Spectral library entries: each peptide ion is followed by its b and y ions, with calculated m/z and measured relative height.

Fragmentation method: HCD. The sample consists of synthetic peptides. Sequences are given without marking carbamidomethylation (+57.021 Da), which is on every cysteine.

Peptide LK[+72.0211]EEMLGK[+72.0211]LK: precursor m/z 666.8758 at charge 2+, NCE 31
147.113	277 = y1
260.197	325 = y2
314.207	741 = b2
315.713	7 = y5++
352.170	3 = b5++
443.250	212 = b3
460.313	91 = y3
510.276	53 = y8++
517.334	593 = y4
572.293	119 = b4
610.334	146 = y9++
630.419	194 = y5
703.333	20 = b5
761.459	395 = y6
873.439	37 = b7
890.502	539 = y7
1019.544	1000 = y8
1073.555	38 = b8
1219.660	105 = y9

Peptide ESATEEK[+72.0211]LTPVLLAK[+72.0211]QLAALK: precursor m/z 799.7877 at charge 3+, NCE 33
147.113	454 = y1
217.082	51 = b2
260.197	232 = y2
288.119	44 = b3
331.234	407 = y3
389.167	44 = b4
402.271	430 = y4
422.269	83 = y7++
424.188	52 = b7++
457.787	54 = y8++
514.329	44 = y9++
515.355	289 = y5
518.209	86 = b5
531.253	29 = b9++
570.871	12 = y10++
579.780	31 = b10++
629.314	42 = b11++
643.414	362 = y6
647.252	102 = b6
668.932	78 = y12++
685.856	26 = b12++
719.456	24 = y13++
843.530	649 = y7
847.368	198 = b7
914.567	1000 = y8
960.452	201 = b8
1027.651	704 = y9
1061.500	306 = b9
1140.735	482 = y10
1158.552	25 = b10
1239.803	74 = y11
1257.621	148 = b11
1336.856	487 = y12
1370.705	50 = b12
1437.904	47 = y13
1483.789	29 = b13
1550.988	27 = y14
1554.826	33 = b14

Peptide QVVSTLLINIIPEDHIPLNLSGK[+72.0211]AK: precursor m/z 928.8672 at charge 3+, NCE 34
147.113	237 = y1
228.134	575 = b2
327.203	140 = b3
562.320	132 = y5
795.928	202 = y14++
999.583	1000 = y9
1112.667	109 = y10
1590.849	547 = y14
1703.933	125 = y15

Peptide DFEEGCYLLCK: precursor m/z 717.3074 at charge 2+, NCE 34
147.113	1000 = y1
263.103	187 = b2
307.143	396 = y2
392.145	84 = b3
420.228	151 = y3
533.312	95 = y4
696.375	137 = y5
913.427	139 = y7
1042.470	206 = y8

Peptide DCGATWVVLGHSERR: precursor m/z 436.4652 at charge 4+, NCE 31
175.119	492 = y1
276.065	82 = b2
285.491	21 = y7+++
318.514	33 = y8+++
331.220	96 = y2
333.086	35 = b3
342.680	104 = y5++
371.191	194 = y6++
404.123	37 = b4
427.733	823 = y7++
477.267	1000 = y8++
505.171	63 = b5
526.802	588 = y9++
543.276	54 = y14+++
547.295	21 = y4
619.841	125 = y10++
670.365	56 = y11++
691.250	145 = b6
741.375	12 = y6
790.319	41 = b7